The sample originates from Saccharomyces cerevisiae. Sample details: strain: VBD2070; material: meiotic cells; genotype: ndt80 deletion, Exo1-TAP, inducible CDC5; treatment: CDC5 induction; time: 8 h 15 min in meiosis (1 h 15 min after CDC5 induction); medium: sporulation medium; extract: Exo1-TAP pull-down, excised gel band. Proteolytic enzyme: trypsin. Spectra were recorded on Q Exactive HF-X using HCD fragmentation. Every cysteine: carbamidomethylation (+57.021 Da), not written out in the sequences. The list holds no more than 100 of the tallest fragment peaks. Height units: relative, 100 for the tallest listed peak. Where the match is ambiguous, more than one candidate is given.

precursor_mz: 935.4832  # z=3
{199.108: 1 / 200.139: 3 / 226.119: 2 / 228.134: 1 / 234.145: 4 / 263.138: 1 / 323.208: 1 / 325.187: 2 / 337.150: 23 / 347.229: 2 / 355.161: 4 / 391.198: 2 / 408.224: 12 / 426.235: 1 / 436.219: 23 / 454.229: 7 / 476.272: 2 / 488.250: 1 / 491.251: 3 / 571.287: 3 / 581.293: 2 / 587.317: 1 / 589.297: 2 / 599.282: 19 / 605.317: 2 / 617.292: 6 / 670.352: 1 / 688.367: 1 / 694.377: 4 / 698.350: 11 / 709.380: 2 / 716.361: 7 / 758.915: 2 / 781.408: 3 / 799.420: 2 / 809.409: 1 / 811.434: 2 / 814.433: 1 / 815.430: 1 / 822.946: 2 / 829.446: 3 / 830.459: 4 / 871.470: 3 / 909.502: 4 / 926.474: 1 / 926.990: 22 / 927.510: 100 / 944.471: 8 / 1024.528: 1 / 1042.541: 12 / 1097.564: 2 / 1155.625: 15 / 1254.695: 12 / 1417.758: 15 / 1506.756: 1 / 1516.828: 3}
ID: TNPAINPAPNVNAAHPIITYSQQTGSK [60%]
Observed mass: 2803.428 Da
Marked peaks: {"234.145": "y2", "781.408": "b16-H2O++", "1097.564": "y21++"}